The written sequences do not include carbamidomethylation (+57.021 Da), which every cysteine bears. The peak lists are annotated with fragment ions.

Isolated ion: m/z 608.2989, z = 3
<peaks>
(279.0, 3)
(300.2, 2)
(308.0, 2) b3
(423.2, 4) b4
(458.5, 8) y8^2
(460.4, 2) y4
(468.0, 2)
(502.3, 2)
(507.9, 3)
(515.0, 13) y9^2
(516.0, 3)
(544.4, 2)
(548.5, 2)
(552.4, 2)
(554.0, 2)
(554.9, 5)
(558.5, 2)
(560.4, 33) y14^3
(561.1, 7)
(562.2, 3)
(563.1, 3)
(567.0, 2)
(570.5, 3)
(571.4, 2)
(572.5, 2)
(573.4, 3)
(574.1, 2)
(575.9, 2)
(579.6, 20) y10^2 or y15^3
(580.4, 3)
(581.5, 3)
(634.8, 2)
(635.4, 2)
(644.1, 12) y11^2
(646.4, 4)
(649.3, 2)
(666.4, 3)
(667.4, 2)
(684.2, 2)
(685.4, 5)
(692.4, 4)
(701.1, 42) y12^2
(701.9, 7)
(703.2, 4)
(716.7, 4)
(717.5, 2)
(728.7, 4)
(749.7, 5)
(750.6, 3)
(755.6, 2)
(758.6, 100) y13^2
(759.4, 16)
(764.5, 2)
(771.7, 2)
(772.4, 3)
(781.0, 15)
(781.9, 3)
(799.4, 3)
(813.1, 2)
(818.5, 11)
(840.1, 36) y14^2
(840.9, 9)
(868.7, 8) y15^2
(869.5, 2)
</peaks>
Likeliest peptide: SGYDNEELGLREEIAK
Assignment confidence: almost certain, 99%
Lower-ranked matches: none in contention
Formula: C77H123N21O30
Theoretical neutral mass: 1821.8745 Da
Error: +0.2 ppm
Matched intensity: 60%
Bonds covered: 8 of 15
Source protein: Flagellar attachment zone protein 1 conserved domain-containing protein (TCDM_00046, V5BXV4)
Observed mass: 1821.875 Da
Order not fixed by the main ion series: G9-E12, E13-K16

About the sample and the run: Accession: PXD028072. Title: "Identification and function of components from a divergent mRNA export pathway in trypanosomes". Derived from Trypanosoma cruzi Dm28c. Sample conditions: strain: Dm28c; genotype: wild type. The sample was digested using trypsin. Recorded on LTQ Orbitrap XL ETD. Fragment tolerance: 0.5 m/z.